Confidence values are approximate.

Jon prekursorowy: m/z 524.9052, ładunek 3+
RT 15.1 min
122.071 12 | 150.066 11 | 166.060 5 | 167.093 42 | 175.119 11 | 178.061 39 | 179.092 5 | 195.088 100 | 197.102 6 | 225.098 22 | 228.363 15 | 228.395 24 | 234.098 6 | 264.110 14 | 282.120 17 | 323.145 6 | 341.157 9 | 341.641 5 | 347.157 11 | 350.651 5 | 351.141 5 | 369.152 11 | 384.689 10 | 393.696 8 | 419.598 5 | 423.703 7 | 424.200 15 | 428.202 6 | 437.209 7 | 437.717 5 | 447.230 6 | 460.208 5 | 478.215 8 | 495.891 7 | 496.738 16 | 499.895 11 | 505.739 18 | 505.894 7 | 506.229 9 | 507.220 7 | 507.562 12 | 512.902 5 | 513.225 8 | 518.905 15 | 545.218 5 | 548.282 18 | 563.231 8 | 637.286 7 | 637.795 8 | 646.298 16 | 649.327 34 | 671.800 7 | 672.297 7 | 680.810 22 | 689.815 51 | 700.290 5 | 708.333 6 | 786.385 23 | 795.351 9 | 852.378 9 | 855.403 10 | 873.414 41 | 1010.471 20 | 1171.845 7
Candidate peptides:
  GHSGSHHSHTTSQGR, 99%
Modifications: none
Monoisotopic mass: 1571.6938 Da
Mass error: +0.0 ppm
Share of listed intensity explained: 69%
Backbone bonds with an ion: 10 of 14
Protein match: Filaggrin (FLG, P20930)
Taxon: Homo sapiens
Precursor neutral mass: 1571.694 Da
Cleavage: one end was not made by the enzyme
Ions assigned: 175.119 y_1 | 447.230 y_4 | 548.282 y_5 | 649.327 y_6 | 786.385 y_7 | 393.696 y_7++ | 873.414 y_8 | 437.209 y_8++ | 1010.471 y_9 | 505.739 y_9++ | 646.298 y_12++ | 689.815 y_13++ | 460.208 y_13+++ | 505.894 y_14+++ | 195.088 b_2 | 282.120 b_3 | 563.231 b_6 | 700.290 b_7 | 350.651 b_7++ | 513.225 b_10++ | 384.689 y_7-H2O++ | 855.403 y_8-H2O | 428.202 y_8-H2O++ | 496.738 y_9-H2O++ | 637.286 y_12-H2O++ | 680.810 y_13-H2O++ | 264.110 b_3-H2O | 545.218 b_6-H2O | 341.641 b_7-H2O++ | 167.093 a_2 | 672.297 a_7 | 518.905 p-H2O+++ | 197.102 int(HS-CO) | 225.098 int(HS) | 369.152 int(HSGS) | 506.229 y_14+++ isotope

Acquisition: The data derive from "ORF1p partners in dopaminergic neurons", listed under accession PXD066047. Species in the dataset: Homo sapiens and Mus musculus. Experimental condition: material: differentiated dopaminergic neurons. The proteins had been digested by trypsin. Fragment spectra were generated by HCD and measured on Orbitrap Exploris 480.